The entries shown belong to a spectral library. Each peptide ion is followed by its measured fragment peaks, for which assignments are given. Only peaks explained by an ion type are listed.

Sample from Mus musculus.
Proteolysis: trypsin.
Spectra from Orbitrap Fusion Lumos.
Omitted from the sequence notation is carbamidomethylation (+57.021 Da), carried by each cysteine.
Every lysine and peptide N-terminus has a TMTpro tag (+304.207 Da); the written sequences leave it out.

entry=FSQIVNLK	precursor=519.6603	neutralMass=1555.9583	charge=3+
Product m/z  int %  assignment
305.2140  37  cleaved tag
451.3194  64  y1
452.2823  20  b1
521.3036  15  b2-H2O
539.3142  17  b2
564.4033  19  y2
639.3777  16  a3
649.3622  16  b3-H2O
661.4196  13  y3-NH3
667.3727  100  b3
678.4460  43  y3
752.4614  7  a4
777.5140  6  y4
780.4564  33  b4
879.5243  8  b5
$$$$
Posterior probability: 99%